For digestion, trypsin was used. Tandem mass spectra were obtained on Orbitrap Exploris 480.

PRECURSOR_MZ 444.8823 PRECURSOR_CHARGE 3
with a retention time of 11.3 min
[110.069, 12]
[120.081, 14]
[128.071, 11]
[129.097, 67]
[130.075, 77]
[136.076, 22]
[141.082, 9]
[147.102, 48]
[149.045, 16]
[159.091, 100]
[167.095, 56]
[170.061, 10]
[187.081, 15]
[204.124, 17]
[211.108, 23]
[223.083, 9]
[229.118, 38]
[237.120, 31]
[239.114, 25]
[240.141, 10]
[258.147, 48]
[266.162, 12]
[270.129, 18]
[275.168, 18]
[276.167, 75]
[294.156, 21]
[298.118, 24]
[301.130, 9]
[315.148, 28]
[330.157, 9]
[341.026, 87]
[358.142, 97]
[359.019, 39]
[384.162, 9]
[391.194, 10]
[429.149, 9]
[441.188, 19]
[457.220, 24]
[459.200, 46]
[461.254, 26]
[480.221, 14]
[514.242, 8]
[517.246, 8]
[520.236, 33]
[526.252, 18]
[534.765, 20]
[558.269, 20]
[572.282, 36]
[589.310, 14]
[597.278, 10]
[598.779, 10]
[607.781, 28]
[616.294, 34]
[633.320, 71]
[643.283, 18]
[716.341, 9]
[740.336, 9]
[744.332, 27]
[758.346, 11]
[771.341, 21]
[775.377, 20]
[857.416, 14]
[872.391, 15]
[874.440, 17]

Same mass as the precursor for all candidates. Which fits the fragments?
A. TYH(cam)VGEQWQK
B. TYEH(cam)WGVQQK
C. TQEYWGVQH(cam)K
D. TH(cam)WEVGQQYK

Pick A, TYH(cam)VGEQWQK.

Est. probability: 0.90
Annotation: 159.09 [imm(W)], 258.15 [y2-NH3], 459.20 [b3], 572.28 [y4-NH3], 616.29 [y9++], 237.12 [a2], 607.78 [y9-NH3++], 744.33 [b6], 461.25 [y3], 457.22 [int YH(cam)V], 136.08 [imm(Y)], 558.27 [b4], 775.38 [y6], 534.77 [y8++], 441.19 [b3-H2O], 526.25 [y8-NH3++], 275.17 [y2], 874.44 [y7], 872.39 [b7], 480.22 [int H(cam)VGE], 857.42 [y7-NH3], 589.31 [y4], 758.35 [y6-NH3], 597.28 [b5-H2O], 716.34 [a6], 514.24 [int YH(cam)VG]